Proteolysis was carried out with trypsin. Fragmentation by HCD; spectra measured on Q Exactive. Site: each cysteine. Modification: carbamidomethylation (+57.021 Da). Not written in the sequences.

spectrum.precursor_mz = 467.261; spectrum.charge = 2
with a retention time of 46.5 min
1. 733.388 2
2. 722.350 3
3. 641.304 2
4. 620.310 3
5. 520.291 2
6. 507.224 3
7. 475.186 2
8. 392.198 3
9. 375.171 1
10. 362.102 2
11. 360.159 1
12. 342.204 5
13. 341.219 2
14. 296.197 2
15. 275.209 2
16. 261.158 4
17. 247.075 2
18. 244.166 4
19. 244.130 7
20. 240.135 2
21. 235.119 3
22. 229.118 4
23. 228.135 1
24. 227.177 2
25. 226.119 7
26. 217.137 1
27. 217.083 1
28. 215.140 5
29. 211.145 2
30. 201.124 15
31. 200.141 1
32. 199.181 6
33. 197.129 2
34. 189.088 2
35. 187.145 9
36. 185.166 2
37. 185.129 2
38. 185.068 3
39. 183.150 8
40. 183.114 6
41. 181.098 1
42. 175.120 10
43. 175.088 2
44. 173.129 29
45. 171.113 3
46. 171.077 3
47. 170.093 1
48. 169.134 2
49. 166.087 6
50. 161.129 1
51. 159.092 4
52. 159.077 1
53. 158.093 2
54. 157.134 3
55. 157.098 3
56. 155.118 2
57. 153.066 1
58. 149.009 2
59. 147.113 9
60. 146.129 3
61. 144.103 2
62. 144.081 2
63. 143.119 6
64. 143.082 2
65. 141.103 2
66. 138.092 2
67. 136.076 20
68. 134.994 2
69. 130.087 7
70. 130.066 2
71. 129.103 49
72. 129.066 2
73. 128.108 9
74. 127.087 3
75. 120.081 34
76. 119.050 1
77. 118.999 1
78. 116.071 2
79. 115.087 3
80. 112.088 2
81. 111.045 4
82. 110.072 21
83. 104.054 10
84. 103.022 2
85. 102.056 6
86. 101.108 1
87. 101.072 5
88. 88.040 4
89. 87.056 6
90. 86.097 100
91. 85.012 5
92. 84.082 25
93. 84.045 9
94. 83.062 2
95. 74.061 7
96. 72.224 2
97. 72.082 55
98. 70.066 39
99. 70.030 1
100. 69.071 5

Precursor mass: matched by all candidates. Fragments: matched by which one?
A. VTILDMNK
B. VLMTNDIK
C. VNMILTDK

Answer: A
In terms of matched b and y ions, the counts are 7 for A, 1 for B and 1 for C.

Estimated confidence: 99%
Fragment ions: 147.113 = y1, 261.158 = y2, 392.198 = y3, 507.224 = y4, 620.310 = y5, 733.388 = y6, 201.124 = b2, 129.103 = y1-H2O, 130.087 = y1-NH3, 244.130 = y2-NH3, 375.171 = y3-NH3, 183.114 = b2-H2O, 296.197 = b3-H2O, 173.129 = a2, 342.204 = internal ILD, 360.159 = internal LDM, 72.082 = Imm-V, 74.061 = Imm-T, 84.082 = Imm-K-NH3, 86.097 = Imm-L/I, 87.056 = Imm-N, 88.040 = Imm-D, 101.108 = Imm-K, 104.054 = Imm-M